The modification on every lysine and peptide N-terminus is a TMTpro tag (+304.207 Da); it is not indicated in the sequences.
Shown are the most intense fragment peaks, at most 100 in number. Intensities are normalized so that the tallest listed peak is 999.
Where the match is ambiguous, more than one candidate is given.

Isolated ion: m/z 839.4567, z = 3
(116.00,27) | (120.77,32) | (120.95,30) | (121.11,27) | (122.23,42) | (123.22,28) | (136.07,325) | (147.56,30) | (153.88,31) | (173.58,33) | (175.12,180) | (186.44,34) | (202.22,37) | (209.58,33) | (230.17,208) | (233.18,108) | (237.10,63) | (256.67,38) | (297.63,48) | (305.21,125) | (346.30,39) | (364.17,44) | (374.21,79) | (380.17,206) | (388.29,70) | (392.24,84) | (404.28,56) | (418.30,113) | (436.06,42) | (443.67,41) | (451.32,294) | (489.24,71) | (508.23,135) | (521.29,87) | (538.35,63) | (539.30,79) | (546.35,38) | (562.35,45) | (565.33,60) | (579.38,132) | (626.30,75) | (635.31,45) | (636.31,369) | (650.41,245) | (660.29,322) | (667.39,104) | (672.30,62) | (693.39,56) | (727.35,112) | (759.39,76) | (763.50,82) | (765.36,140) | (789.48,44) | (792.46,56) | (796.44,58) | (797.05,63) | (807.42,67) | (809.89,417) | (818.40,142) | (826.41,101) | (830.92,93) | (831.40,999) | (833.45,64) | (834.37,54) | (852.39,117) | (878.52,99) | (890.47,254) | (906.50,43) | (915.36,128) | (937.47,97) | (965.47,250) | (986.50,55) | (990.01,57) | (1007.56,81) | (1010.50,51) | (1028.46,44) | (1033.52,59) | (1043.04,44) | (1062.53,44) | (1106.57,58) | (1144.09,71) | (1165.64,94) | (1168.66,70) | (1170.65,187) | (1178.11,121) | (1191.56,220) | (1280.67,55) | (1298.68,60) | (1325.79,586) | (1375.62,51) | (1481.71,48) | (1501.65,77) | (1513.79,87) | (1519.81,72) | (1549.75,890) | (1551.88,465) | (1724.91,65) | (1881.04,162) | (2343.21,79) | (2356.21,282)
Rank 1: SEN[Deamidated]ESLPEPKEESK (0.99)
PTMs: deamidation on N3; Elemental formula: C90[13C]21H181N19[15N]6O39; Calculated monoisotopic mass: 2515.3475 Da; Error: +0.3 ppm; Bonds covered: 12 of 13; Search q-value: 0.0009; Source protein: MICOS complex subunit Mic27 (Apool, Q78IK4); Protein positions: 187-200; Observed mass: 2515.348 Da
Marked peaks: y6 (1325.79), y8 (1551.88), b3 (636.31), y1 (451.32), b6 (965.47), b8 (1191.56), y11 (1881.04), b4 (765.36), intact tag (305.21), b5 (852.39), y3 (667.39), a6 (937.47), b2 (521.29), b1 (392.24), p-H2O^3 (833.45), y2 (538.35), b13^2 (1033.52), y4 (796.44), b12^2 (990.01), b7 (1062.53)

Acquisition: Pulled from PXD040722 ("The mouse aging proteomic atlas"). Organism: Mus musculus. Proteins were proteolysed with trypsin. Instrument | Orbitrap Fusion Lumos.